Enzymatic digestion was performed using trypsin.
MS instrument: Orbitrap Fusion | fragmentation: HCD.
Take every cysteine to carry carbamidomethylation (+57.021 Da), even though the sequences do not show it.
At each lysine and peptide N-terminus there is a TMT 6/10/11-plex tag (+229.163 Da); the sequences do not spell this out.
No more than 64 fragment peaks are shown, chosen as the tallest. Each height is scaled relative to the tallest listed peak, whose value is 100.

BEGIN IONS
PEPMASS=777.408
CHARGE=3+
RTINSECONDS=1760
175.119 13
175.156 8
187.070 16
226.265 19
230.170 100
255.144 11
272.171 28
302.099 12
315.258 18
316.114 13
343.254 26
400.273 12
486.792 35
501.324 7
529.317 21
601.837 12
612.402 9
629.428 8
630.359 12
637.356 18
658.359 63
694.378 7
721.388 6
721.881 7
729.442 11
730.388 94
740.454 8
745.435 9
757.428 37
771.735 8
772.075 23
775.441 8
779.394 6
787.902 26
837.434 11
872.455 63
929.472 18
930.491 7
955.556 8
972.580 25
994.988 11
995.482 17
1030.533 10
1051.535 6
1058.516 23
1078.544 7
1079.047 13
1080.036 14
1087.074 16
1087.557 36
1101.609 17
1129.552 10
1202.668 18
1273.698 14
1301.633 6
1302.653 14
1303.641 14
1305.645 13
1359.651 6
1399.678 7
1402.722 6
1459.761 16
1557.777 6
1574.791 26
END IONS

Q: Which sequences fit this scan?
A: LGEEVNGEATESQQKPR
How sure: 90%

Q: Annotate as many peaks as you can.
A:
175.119 → y1
187.070 → int(GE)
230.170 → intact tag
255.144 → y2-NH3
272.171 → y2
315.258 → a1
316.114 → int(GEE)
343.254 → b1
400.273 → b2
486.792 → y6 2+
501.324 → a3
529.317 → b3
601.837 → y8 2+
612.402 → y3-NH3
629.428 → y3
637.356 → y9 2+
658.359 → b4
721.388 → y11-H2O 2+
730.388 → y11 2+
740.454 → y4-NH3
757.428 → b5
771.735 → precursor-NH3 3+
955.556 → y6-NH3
972.580 → y6
1101.609 → y7
1202.668 → y8
1273.698 → y9
1459.761 → y11

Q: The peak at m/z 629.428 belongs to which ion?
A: m/z: 629.428 | Ion: y3 | Description: the last 3 residues (KPR), charge 1+

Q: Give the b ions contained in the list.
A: b1, b2, b3, b4 and b5.

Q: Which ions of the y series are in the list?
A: y1, y2, y3, y6, y7, y8, y9 and y11.

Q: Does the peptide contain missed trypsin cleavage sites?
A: Count: 0.